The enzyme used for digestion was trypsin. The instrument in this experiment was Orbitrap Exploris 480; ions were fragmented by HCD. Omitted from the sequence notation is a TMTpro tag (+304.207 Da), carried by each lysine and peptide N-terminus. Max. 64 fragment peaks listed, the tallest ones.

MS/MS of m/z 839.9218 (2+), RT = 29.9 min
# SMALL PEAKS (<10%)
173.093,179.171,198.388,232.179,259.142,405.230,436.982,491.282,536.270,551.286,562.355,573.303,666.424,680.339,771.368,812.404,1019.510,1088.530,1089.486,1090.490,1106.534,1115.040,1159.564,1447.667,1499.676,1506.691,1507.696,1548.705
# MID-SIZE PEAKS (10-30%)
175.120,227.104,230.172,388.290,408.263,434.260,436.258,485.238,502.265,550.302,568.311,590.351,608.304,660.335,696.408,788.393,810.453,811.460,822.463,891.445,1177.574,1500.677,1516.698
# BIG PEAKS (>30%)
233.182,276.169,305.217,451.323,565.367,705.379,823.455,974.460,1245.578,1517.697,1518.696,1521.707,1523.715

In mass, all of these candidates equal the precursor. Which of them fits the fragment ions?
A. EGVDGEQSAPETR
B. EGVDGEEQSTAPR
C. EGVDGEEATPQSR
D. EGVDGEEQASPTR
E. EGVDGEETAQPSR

Answer: A
Matched b and y ions per candidate: 17 for A, 10 for B, 10 for C, 11 for D and 10 for E.

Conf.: 0.99
Peak labels: 175.120 y_1, 276.169 y_2, 502.265 y_4, 573.303 y_5, 660.335 y_6, 788.393 y_7, 974.460 y_9, 1089.486 y_10, 1245.578 y_12, 434.260 b_1, 491.282 b_2, 590.351 b_3, 705.379 b_4, 891.445 b_6, 1019.510 b_7, 1106.534 b_8, 1177.574 b_9, 259.142 y_2-17, 485.238 y_4-17, 771.368 y_7-17, 1088.530 b_8-18, 1159.564 b_9-18, 562.355 a_3, 305.217 tag ion